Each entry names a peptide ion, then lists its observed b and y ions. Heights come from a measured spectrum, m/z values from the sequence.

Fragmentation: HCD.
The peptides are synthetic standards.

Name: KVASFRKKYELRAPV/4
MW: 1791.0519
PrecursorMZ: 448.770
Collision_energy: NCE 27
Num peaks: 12
215.139 6 y2+
409.256 4 b7++
424.237 4 y7++
442.277 6 y4+
498.624 4 y12+++
522.303 62 y13+++
526.647 6 b13+++
555.326 100 y14+++
684.404 6 y6+
747.433 10 y12++
782.952 6 y13++
847.467 4 y7+

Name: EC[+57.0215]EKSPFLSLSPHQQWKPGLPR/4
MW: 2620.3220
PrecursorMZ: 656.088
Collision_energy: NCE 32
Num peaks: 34
175.119 6 y1+
270.169 16 y5++
272.172 7 y2+
290.081 6 b2+
366.155 4 b6++
416.232 5 y10+++
419.123 3 b3+
439.689 4 b7++
442.277 8 y4+
448.583 9 y11+++
477.593 3 y12+++
515.288 3 y13+++
539.330 100 y5+
555.314 3 y9++
623.844 30 y10++
634.250 9 b5+
652.309 2 b16+++
663.367 2 y17+++
667.425 11 y6+
672.370 61 y11++
715.886 28 y12++
772.428 14 y13++
815.944 44 y14++
853.504 10 y7+
872.486 16 y15++
878.371 13 b7+
946.021 3 y16++
981.563 10 y8+
991.455 2 b8+
994.547 3 y17++
1078.487 7 b9+
1109.621 14 y9+
1246.680 4 y10+
1343.733 3 y11+

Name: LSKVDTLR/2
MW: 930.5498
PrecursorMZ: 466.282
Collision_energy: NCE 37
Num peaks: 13
175.119 25 y1+
201.123 6 b2+
288.203 4 y2+
329.218 2 b3+
366.224 13 y6++
389.251 43 y3+
409.740 10 y7++
428.287 3 b4+
504.278 56 y4+
603.346 100 y5+
644.361 1 b6+
731.441 26 y6+
818.473 31 y7+

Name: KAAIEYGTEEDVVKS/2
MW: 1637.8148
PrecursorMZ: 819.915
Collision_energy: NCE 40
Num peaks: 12
200.139 17 b2+
234.145 100 y2+
271.176 42 b3+
333.213 12 y3+
384.261 33 b4+
513.303 29 b5+
547.309 8 y5+
676.366 21 b6+
733.388 8 b7+
834.436 8 b8+
963.463 17 y9+
1207.548 25 b11+

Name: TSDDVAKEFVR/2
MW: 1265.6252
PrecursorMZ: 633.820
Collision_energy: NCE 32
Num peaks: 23
175.119 19 y1+
189.087 24 b2+
274.187 4 y2+
304.114 8 b3+
339.700 3 y5++
375.219 6 y6++
419.141 45 b4+
421.256 19 y3+
424.753 10 y7++
482.267 22 y8++
518.209 8 b5+
539.780 29 y9++
550.298 35 y4+
583.296 41 y10++
589.246 3 b6+
678.393 44 y5+
749.430 100 y6+
846.384 3 b8+
848.499 24 y7+
963.526 17 y8+
993.452 2 b9+
1078.553 27 y9+
1165.585 4 y10+

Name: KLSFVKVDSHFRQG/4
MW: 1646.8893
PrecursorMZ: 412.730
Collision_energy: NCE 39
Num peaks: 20
204.098 9 y2+
242.186 9 b2+
322.667 36 y5++
329.218 4 b3+
360.199 26 y3+
366.183 28 y6++
423.696 17 y7++
430.240 2 b11+++
440.567 2 y11+++
473.230 15 y8++
476.287 6 b4+
507.267 100 y4+
537.278 26 y9++
586.812 11 y10++
644.326 21 y5+
731.358 53 y6+
846.385 57 y7+
945.454 40 y8+
1073.549 11 y9+
1172.617 2 y10+

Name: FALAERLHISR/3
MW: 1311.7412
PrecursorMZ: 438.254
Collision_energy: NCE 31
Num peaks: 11
175.119 5 y1+
219.113 13 b2+
262.151 2 y2+
375.235 3 y3+
391.243 5 y6++
455.764 8 y7++
491.283 40 y8++
512.294 2 y4+
547.825 100 y9++
583.344 64 y10++
625.378 2 y5+

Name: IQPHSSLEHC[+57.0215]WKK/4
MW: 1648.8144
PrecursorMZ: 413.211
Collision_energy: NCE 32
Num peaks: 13
147.113 100 y1+
242.150 35 b2+
275.208 23 y2+
379.692 36 y5++
437.880 53 y10+++
461.287 15 y3+
470.231 26 y11+++
587.787 45 y9++
621.318 71 y4+
656.317 34 y10++
758.377 29 y5+
887.419 14 y6+
1174.567 9 y9+

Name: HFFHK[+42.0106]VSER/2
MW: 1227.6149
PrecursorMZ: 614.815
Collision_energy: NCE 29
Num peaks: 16
175.119 14 y1+
285.135 57 b2+
391.194 9 y3+
399.217 17 y6++
432.203 13 b3+
472.751 8 y7++
490.262 11 y4+
546.285 34 y8++
569.262 2 b4+
660.367 14 y5+
739.367 3 b5+
797.426 36 y6+
838.436 6 b6+
944.495 100 y7+
1054.510 2 b8+
1091.563 32 y8+

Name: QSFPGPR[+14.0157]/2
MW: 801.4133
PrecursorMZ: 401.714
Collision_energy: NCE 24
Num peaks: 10
189.135 2 y1+
216.098 8 b2+
220.634 66 y4++
286.187 4 y2+
294.169 8 y5++
343.209 23 y3+
363.166 6 b3+
440.262 100 y4+
587.330 25 y5+
674.362 9 y6+

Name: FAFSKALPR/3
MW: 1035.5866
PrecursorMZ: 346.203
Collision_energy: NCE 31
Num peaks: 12
175.119 35 y1+
219.113 20 b2+
272.172 36 y2+
292.698 15 y5++
336.214 23 y6++
366.181 3 b3+
385.256 26 y3+
409.748 20 y7++
445.266 16 y8++
456.293 100 y4+
584.388 29 y5+
671.420 67 y6+

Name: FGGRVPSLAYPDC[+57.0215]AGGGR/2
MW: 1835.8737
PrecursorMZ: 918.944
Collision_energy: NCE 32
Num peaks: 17
175.119 21 y1+
417.220 4 y5+
418.220 38 b4+
517.288 12 b5+
577.251 100 y6+
789.331 25 y8+
845.410 4 y17++
885.494 17 b9+
952.394 17 y9+
1023.431 12 y10+
1048.557 38 b10+
1136.515 8 y11+
1223.547 12 y12+
1260.637 71 b12+
1320.600 79 y13+
1419.669 21 y14+
1491.705 4 b14+

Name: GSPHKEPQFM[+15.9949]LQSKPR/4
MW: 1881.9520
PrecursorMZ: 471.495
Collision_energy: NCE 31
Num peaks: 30
145.061 27 b2+
175.119 18 y1+
244.153 4 y4++
272.172 71 y2+
308.182 3 y5++
341.520 4 y8+++
364.724 14 y6++
379.172 3 b4+
400.267 18 y3+
416.557 29 y10+++
438.242 20 y7++
487.299 100 y4+
502.270 11 y12+++
504.749 8 b9++
511.776 44 y8++
547.956 77 y13+++
575.805 8 y9++
578.266 9 b10++
580.307 45 y14+++
615.357 51 y5+
624.332 47 y10++
634.808 5 b11++
636.310 10 b6+
688.853 7 y11++
728.441 32 y6+
733.363 4 b7+
752.901 17 y12++
821.430 5 y13++
875.477 6 y7+
1022.545 4 y8+

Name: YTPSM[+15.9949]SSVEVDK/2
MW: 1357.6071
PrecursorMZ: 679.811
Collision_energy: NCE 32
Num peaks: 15
147.113 6 y1+
262.140 10 y2+
265.118 10 b2+
361.208 6 y3+
455.713 1 y8++
490.251 6 y4+
499.229 3 y9++
547.755 100 y10++
589.319 3 y5+
598.279 6 y11++
676.351 5 y6+
763.383 13 y7+
910.419 9 y8+
997.451 19 y9+
1094.503 25 y10+